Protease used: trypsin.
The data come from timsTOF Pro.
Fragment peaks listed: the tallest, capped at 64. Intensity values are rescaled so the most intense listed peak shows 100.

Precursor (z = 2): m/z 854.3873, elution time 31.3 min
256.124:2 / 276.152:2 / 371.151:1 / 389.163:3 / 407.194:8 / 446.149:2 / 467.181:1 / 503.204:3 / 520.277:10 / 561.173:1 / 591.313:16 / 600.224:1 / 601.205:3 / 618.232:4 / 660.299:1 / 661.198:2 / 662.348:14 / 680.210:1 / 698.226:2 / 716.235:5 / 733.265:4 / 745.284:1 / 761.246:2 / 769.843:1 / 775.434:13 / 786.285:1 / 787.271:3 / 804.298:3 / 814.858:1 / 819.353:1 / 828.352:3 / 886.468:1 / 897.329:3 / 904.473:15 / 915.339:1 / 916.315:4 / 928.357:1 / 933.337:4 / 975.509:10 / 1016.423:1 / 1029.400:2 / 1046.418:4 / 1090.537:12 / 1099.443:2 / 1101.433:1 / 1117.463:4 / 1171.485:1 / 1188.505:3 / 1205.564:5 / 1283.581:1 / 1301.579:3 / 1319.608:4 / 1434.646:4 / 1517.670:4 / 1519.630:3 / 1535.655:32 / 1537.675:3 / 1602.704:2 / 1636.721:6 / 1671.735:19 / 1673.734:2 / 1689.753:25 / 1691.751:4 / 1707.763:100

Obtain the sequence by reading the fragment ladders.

With m/z 854.3873 and charge 2+, the precursor has a neutral mass of 1706.760 Da.

y-ion ladder, read starting at the C-terminus, from H2O plus a proton (19.018):
y2 276.152: +257.134 = a gap consistent with A + W, or E + K, or R + T
y3 407.194: +131.042 = M
y4 520.277: +113.083 = L/I
y5 591.313: +71.036 = A
y6 662.348: +71.035 = A
y7 775.434: +113.086 = L/I
y8 904.473: +129.039 = E
y9 975.509: +71.036 = A
y10 1090.537: +115.028 = D
y11 1205.564: +115.027 = D
y12 1319.608: +114.044 = N
y13 1434.646: +115.038 = D
From the final y ion to the full peptide (MH+): 273.12 = a gap consistent with C(+57.02) + L/I, or S + W

For the b series, read from the N-terminus and start from a proton (1.007):
b(n) 389.163: +388.156 = an open gap
b(n) 503.204: +114.041 = N
b(n) 618.232: +115.028 = D
b(n) 733.265: +115.033 = D
b(n) 804.298: +71.033 = A
b(n) 933.337: +129.039 = E
b(n) 1046.418: +113.081 = L/I
b(n) 1117.463: +71.045 = A
b(n) 1188.505: +71.042 = A
b(n) 1301.579: +113.074 = L/I
Remainder from the last b ion to MH+ minus water: 388.18 = an open gap

What the steps support is (273.12 Da)DNDDAELAALM(257.134 Da); they leave the rest open. I and L are not distinguished.

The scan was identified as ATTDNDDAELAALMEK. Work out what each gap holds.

ATT accounts for the 273.12 gap (calc. 273.132).
EK accounts for the 257.134 gap (calc. 257.138).
The whole peptide comes to 1706.767 Da, against 1706.760 measured.

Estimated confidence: 99%
Annotation:
mz,ion
256.12,b3-18
276.15,y2
371.15,b4-18
389.16,b4
407.19,y3
446.15,internal TDND
503.20,b5
520.28,y4
591.31,y5
600.22,b6-18
601.21,b6-17
618.23,b6
660.30,y12^2+
662.35,y6
716.24,b7-17
733.27,b7
775.43,y7
786.29,b8-18
787.27,b8-17
804.30,b8
886.47,y8-18
904.47,y8
915.34,b9-18
916.32,b9-17
933.34,b9
975.51,y9
1029.40,b10-17
1046.42,b10
1090.54,y10
1099.44,b11-18
1117.46,b11
1188.51,b12
1205.56,y11
1283.58,b13-18
1301.58,b13
1319.61,y12
1434.65,y13
1517.67,y14-18
1636.72,y15
1707.76,prec